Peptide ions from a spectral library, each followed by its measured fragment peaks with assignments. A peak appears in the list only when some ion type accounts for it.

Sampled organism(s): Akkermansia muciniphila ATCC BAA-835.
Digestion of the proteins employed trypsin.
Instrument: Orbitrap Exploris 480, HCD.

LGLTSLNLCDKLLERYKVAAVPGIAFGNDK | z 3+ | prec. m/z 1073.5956
120.0809/0.156 "immonium F";129.1022/0.252 "y1-H2O";147.1138/0.098 "y1";284.1996/0.105 "b3";433.2036/0.147 "y4";567.3554/0.101 "b6-H2O"
580.2682/0.205 "y5";651.3095/0.214 "y6";853.4833/0.114 "y16++";918.4698/1.000 "y9";974.5533/0.120 "y18++";1017.5667/0.253 "y10"
1022.0960/0.100 "b18-NH3++";1031.0903/0.146 "y19++";1035.9071/0.117 "y29+++";1066.1138/0.102 "b19++";1067.6023/0.239 "p-H2O+++";1067.9331/0.550 "p-NH3+++"
1088.5933/0.127 "y11";1095.1476/0.206 "y20++";1151.1573/0.464 "b21++";1159.6115/0.167 "y12";1204.1478/0.175 "y22++";1260.7175/0.101 "y23++"
1309.2166/0.139 "y24-NH3++";1317.7327/0.347 "y24++";1320.2651/0.116 "b25++";1374.2854/0.117 "y25++";1417.7865/0.214 "y26++";1468.3174/0.103 "y27++"
1468.8214/0.214 "y27++ 13C"
ID confidence: 0.99